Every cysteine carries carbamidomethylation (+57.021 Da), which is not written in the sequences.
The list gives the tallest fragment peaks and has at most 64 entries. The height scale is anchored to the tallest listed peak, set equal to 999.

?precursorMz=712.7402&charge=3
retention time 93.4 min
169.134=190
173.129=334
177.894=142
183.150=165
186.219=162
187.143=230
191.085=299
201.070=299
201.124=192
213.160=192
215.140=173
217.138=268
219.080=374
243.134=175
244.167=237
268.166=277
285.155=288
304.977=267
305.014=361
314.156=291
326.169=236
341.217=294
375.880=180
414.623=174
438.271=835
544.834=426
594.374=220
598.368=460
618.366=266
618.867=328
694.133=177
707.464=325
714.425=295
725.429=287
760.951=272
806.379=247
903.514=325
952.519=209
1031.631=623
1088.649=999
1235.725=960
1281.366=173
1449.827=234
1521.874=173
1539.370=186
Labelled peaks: y2 = 244.167; y3 = 341.217; y4 = 438.271; y5 = 594.374; y6 = 707.464; y9 = 1031.631; y10 = 1088.649; y10 2+ = 544.834; y11 = 1235.725; y11 2+ = 618.366; y13 2+ = 725.429; y14 2+ = 760.951; b2 = 219.080; b2-H2O = 201.070; b3-H2O = 314.156; a2 = 191.085; SL-CO internal = 173.129; TI-CO internal = 187.143; SL internal = 201.124; TI internal = 215.140; LGN internal = 285.155; y11 2+ 13C = 618.867
Top hit: MSLGNLATIFGPNLLRPPPK
Certainty: very strong, 99%
Mods: none
Error: +2.9 ppm
Intensity explained: 62%
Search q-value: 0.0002
Order taken from the database: M1-S2, L3-L6, T8-I9, P12-L14, P19-K20

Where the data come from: The protease here was trypsin. Fragmentation was carried out by HCD, with Q Exactive HF-X as the instrument.